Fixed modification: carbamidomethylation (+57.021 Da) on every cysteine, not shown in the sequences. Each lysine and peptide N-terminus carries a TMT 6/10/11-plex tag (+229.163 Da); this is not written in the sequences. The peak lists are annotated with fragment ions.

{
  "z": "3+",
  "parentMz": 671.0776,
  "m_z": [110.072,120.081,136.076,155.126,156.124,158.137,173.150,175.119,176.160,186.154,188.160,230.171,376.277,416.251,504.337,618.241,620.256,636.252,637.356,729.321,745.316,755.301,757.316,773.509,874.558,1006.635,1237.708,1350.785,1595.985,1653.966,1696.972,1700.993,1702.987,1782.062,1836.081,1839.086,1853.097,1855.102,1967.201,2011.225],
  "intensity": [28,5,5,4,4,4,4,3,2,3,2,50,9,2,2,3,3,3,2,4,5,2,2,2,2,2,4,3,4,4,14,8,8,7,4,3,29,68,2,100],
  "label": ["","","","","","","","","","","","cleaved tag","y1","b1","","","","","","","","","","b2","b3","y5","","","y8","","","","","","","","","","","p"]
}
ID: WKTMSGKEK
Est. probability: 90%
Other possibilities: nothing close
Elemental formula: C80[13C]16H159N17[15N]4O22S; Calculated monoisotopic mass: 2010.2107 Da; Precursor error: +0.1 ppm; Bonds covered: 5 of 8; Protein's organism: Homo sapiens; Observed mass: 2010.211 Da; Order not shown by the fragments: S5-E8

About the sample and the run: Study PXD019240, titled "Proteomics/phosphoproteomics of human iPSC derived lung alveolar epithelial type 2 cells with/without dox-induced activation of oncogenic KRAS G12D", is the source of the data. Taxon: Homo sapiens. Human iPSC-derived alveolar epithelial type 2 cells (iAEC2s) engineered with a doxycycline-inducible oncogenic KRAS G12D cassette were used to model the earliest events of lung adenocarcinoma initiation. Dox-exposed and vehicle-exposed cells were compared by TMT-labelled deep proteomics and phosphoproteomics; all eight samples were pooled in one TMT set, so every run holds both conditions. Sample details: strain: iPSC line with NKX2-1 GFP and SFTPC tdTomato reporters; material: iPSC-derived alveolar epithelial type 2 cells; genotype: doxycycline-inducible KRAS G12D in AAVS1; extract: whole proteome; tmt mix: doxycycline vs vehicle. The digestion used trypsin. Source instrument: Q Exactive HF-X. Note that fragments of known charge are reported as if singly charged.